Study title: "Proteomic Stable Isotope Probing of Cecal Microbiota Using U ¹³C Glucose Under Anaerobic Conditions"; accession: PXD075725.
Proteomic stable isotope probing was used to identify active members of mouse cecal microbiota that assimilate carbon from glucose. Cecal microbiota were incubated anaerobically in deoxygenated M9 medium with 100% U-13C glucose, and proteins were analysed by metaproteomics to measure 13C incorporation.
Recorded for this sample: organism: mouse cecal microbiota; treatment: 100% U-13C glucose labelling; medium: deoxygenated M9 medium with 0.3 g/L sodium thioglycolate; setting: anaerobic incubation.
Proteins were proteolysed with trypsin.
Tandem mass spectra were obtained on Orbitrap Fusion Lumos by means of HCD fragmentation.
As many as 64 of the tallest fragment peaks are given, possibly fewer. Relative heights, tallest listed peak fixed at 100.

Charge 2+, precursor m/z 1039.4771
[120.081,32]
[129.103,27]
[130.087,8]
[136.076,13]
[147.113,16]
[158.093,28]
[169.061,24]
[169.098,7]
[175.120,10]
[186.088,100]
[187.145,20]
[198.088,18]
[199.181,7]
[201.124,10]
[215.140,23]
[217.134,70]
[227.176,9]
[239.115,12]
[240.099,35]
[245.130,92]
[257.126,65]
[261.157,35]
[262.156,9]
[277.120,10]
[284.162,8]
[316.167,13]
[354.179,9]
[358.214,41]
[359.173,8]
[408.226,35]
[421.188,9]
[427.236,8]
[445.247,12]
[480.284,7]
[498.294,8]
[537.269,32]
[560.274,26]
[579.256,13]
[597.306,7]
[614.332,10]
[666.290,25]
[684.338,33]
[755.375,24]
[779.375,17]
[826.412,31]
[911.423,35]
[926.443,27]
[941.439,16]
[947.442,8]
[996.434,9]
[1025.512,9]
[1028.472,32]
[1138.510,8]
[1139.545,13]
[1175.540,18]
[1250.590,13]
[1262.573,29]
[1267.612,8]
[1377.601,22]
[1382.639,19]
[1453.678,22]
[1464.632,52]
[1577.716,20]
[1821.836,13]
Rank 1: NAAPFLSDSFSDAAFEFNK
Conf.: confident, 99%
PTMs: none
Elemental formula: C95H132N22O31
Precursor mass error: -1.6 ppm
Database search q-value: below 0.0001
Measured neutral mass: 2076.940 Da
Residues the ladder does not order: N1-A2
Marked peaks: 186.088 (b2), 245.130 (int PF), 217.134 (int PF-CO), 257.126 (b3), 1464.632 (y13), 358.214 (int PFL), 911.423 (y16^2+), 261.157 (y2), 240.099 (b3-NH3), 408.226 (y3), 684.338 (y5), 537.269 (y4), 1028.472 (y9), 120.081 (F immonium), 826.412 (y7), 1262.573 (y11), 158.093 (a2), 129.103 (y1-H2O), 560.274 (int PFLSD), 169.061 (b2-NH3), 755.375 (y6), 1377.601 (y12), 1577.716 (y14), 1175.540 (y10), 147.113 (y1), 941.439 (y8), 316.167 (int APF), 1821.836 (y16), 445.247 (int PFLS), 239.115 (b3-H2O), 277.120 (int FE), 201.124 (int LS), 614.332 (b6), 354.179 (b4), 130.087 (y1-NH3), 169.098 (int AP), 597.306 (b6-NH3)